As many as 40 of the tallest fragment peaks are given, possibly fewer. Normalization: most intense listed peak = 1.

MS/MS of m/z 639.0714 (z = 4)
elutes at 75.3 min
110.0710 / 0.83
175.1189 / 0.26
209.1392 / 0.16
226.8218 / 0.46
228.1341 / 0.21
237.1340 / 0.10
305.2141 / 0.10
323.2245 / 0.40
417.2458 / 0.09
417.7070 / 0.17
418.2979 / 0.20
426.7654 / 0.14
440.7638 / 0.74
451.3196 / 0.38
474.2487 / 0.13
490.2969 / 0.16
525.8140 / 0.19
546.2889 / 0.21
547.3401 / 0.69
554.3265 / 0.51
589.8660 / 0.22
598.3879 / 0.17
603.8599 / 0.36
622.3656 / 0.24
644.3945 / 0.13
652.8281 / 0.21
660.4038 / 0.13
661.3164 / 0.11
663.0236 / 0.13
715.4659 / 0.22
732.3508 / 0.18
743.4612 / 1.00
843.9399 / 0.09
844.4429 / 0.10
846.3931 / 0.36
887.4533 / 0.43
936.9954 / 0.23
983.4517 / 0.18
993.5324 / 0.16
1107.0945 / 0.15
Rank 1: [TMTpro]-YDNHLLEDYTEEEFK[TMTpro] (confidence 0.90)
Mods: a TMTpro tag on the N-terminus and a TMTpro tag on K15
Theoretical neutral mass: 2552.2568 Da
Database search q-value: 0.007
Precursor neutral mass: 2552.256 Da
Stretches of unproven order: Y1-H4, L6-D8, Y9-E13
What each peak is: 451.3196 = y1 | 598.3879 = y2 | 417.7070 = b4++ | 474.2487 = b5++ | 652.8281 = b8++ | 110.0710 = immonium H | 305.2141 = tag ion

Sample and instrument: The protease used was trypsin. Which instrument? Orbitrap Fusion Lumos.